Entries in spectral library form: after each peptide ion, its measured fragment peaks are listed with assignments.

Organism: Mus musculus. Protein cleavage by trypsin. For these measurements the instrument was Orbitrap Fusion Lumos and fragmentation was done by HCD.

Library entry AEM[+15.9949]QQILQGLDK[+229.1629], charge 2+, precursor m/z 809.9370
165.069	88	?
173.092	51	a2
178.199	122	?
178.205	153	?
195.077	37	?
201.087	111	b2
212.103	96	?
213.087	45	?
214.155	40	int QI-CO
230.170	479	whole tag
239.114	42	?
240.098	55	?
242.150	38	int QI
244.093	52	?
257.124	99	int QQ
258.091	36	?
259.075	135	int EM[+15.9949]-H2O
276.101	314	int M[+15.9949]Q
277.085	69	int EM[+15.9949]
293.128	70	?
305.081	40	?
323.135	40	?
325.187	52	?
330.112	74	b3-H2O
340.162	64	?
348.122	190	b3
353.182	76	?
365.149	84	?
370.209	41	int QQI
373.135	42	?
376.276	923	y1
387.134	145	?
404.160	246	int M[+15.9949]QQ
412.183	73	b4-CH4SO
440.160	38	?
458.171	41	b4-H2O
476.181	148	b4
491.303	374	y2
493.208	96	?
503.257	51	?
515.192	54	?
517.245	44	int M[+15.9949]QQI
523.214	40	?
540.242	73	b5-CH4SO
576.392	41	?
587.213	60	b5-NH3
604.240	159	b5
604.387	154	y3
653.325	66	b6-CH4SO
661.408	999	y4
672.302	56	?
690.436	52	?
717.324	55	b6
771.456	143	y5-H2O
772.440	409	y5-NH3
789.467	413	y5
803.521	41	?
867.513	114	?
902.551	940	y6
1015.634	458	y7
1126.669	78	y8-NH3
1143.693	72	y8
1254.724	36	y9-NH3
1271.749	59	y9
Posterior probability: 99%

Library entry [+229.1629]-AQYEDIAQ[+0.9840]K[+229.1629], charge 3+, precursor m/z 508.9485
136.076	119	imm Y
173.092	25	int AQ[+0.9840]-CO
176.159	10	?
178.201	48	?
201.087	16	int AQ[+0.9840]
201.123	47	int DI-CO
227.066	26	int ED-H2O
229.118	10	int DI
230.170	131	whole tag
244.157	20	?
245.077	20	int ED
273.212	23	a1
274.158	17	?
293.113	19	int YE
301.207	81	b1
318.234	16	?
376.276	304	y1
401.271	34	a2
408.140	17	int YED
429.266	346	b2
487.308	57	y2-H2O
505.318	369	y2
540.335	10	?
547.308	14	?
558.345	17	y3-H2O
564.334	72	a3
575.302	35	b3-NH3
576.355	440	y3
592.329	209	b3
689.439	34	y4
693.377	31	a4
704.345	13	b4-NH3
721.371	122	b4
738.398	10	?
764.413	56	?
804.466	44	y5
818.387	28	b5-H2O
819.377	13	b5-NH3
836.398	999	b5
921.486	10	a6
949.481	32	b6
Posterior probability: 99%

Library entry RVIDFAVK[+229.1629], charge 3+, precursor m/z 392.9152
120.081	275	b2-NH3(2+)
143.118	19	?
157.108	28	?
169.134	18	?
178.201	24	?
197.129	13	?
211.155	97	?
228.182	35	a2
230.170	83	whole tag
239.150	44	b2-NH3
248.181	15	?
256.177	40	b2
331.255	26	?
341.266	47	a3
352.235	19	b3-NH3
359.250	16	y1-NH3
369.261	59	b3
376.276	569	y1
386.288	39	?
395.277	22	?
412.303	130	?
466.278	10	b4-H2O
467.262	115	b4-NH3
475.345	307	y2
484.267	14	?
484.288	999	b4
546.382	50	y3
586.335	18	?
603.362	67	a5
614.330	14	b5-NH3
630.372	13	?
631.357	186	b5
656.388	10	?
674.399	128	a6
702.393	48	b6
Posterior probability: 99%

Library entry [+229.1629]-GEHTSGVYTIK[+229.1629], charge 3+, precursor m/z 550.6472
120.081	262	?
136.076	213	imm Y
143.118	138	?
157.061	487	?
175.071	273	?
178.204	204	?
203.066	271	?
228.098	85	?
230.170	575	whole tag
248.181	74	?
251.103	78	?
251.150	128	?
252.109	238	?
263.153	166	?
277.150	212	b3(2+)
288.083	86	?
304.671	148	?
305.661	81	?
318.669	160	b4-H2O(2+)
320.124	89	?
327.674	192	b4(2+)
348.188	100	?
353.180	114	?
362.185	244	b5-H2O(2+)
368.683	129	?
371.190	91	b5(2+)
376.276	999	y1
377.688	210	?
381.690	110	?
388.239	67	a2
390.696	710	b6-H2O(2+)
399.701	432	b6(2+)
411.715	87	?
416.234	356	b2
426.233	130	?
435.238	242	?
449.235	105	b7(2+)
489.360	479	y2
490.319	132	?
499.255	78	?
507.762	76	?
508.263	164	?
525.298	141	a3
546.344	68	?
547.340	646	?
553.293	372	b3
557.350	67	?
588.356	103	?
590.408	643	y3
654.340	68	b4
661.372	65	?
662.367	397	?
725.370	68	?
735.458	71	y4-H2O
753.470	539	y4
763.414	241	?
798.394	245	b6
860.440	86	?
869.467	108	a7
877.457	283	?
897.462	100	b7
909.560	96	y6
996.591	66	y7
1015.519	92	?
Posterior probability: 99%